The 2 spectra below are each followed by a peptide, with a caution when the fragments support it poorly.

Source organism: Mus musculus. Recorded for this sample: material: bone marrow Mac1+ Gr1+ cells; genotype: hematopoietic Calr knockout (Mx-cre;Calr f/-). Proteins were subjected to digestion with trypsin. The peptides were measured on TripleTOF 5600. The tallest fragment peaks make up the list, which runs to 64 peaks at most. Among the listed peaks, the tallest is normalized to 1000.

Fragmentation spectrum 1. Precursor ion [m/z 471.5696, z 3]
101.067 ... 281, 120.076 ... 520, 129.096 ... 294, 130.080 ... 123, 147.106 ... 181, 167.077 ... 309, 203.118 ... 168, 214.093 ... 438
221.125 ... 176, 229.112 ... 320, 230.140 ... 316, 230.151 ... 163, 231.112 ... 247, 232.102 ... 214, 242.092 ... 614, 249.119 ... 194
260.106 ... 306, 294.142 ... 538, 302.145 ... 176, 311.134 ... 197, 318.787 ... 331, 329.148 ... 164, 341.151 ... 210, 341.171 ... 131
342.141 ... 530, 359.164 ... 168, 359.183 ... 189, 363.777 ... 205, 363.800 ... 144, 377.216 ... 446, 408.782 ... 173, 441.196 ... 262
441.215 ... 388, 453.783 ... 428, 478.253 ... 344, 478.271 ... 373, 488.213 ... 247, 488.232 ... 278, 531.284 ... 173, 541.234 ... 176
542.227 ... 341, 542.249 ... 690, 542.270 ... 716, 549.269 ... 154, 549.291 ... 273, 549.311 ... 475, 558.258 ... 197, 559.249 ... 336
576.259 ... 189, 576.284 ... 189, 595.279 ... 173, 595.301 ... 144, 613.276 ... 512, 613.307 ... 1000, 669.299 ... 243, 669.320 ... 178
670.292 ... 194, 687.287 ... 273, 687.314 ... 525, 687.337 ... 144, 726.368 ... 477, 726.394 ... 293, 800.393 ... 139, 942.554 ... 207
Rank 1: QMVEAQLATFM[Oxidation]K
Certainty: high
Modifications: oxidation on M11
Calculated mass: 1411.6840 Da
Precursor mass error: +2.1 ppm
Fragment ions:
y5 613.307
y4 542.270
b2-18 242.092
y2 294.142
b3-17 342.141
b6 687.314
y3-64 377.216
y3 441.215
y4-64 478.271
b5-17 542.227
b5 559.249
b2 260.106
y6 726.394
a1 101.067
b4 488.213
b6-18 669.299
a2 232.102
int. EAQ-18 311.134
b6-17 670.292
b3 359.183
b5-18 541.234
int. EAQ 329.148
y2-64 230.151
y5-18 595.301
b7 800.393
b3-18 341.171

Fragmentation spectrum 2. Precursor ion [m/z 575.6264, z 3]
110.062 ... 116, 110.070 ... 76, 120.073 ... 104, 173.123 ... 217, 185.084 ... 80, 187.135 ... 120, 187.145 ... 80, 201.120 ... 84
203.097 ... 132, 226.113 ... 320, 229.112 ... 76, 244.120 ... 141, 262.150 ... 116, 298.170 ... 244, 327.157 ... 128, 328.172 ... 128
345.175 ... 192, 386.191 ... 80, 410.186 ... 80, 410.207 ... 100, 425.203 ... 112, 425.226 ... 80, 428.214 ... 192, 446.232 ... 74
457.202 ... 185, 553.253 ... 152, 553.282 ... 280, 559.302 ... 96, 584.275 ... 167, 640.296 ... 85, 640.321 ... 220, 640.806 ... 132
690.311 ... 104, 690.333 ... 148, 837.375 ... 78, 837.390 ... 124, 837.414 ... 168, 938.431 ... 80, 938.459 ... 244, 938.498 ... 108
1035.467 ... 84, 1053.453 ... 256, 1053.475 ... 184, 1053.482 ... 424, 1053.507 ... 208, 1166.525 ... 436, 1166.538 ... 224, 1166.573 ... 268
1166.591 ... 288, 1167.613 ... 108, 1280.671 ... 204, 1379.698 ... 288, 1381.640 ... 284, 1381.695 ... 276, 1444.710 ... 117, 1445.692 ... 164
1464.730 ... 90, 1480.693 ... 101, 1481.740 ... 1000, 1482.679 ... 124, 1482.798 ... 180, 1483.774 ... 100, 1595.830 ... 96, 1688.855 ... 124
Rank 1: none found